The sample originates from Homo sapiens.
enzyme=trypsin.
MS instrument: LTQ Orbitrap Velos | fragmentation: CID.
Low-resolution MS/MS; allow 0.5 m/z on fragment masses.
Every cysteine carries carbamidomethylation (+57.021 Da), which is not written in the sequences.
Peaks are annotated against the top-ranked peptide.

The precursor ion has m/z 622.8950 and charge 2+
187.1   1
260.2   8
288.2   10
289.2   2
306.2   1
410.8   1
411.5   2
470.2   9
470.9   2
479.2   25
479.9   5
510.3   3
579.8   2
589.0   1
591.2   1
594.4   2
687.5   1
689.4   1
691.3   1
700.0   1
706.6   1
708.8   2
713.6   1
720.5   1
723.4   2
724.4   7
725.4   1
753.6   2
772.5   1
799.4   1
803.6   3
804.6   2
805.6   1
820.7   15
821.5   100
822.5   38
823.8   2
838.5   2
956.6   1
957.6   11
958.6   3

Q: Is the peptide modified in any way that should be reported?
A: Yep: a heavy SILAC label on K3 and a heavy SILAC label on R10.

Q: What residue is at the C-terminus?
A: R, that is, arginine.

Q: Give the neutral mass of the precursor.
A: In daltons, 1243.775, from (m/z − 1.00728) × 2.

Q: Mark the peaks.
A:
y4	510.3
y6 +TL	724.4
y7 +P	821.5
y8 +K[Label:13C(6)15N(2)]	957.6
y8++	479.2
b2 +TW	288.2
y7-H2O	803.6
y8-H2O++	470.2
a2	260.2
y6 iso1	725.4
y7 iso1	822.5
y8 iso1	958.6

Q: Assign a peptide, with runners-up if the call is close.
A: TWK[Label:13C(6)15N(2)]PTLVILR[Label:13C(6)15N(4)] (confidence 0.95)

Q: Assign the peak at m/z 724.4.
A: m/z 724.4 is labelled y6, which refers to the last 6 residues (TLVILR), charge 1+.

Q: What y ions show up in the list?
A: y4, y6, y7 and y8.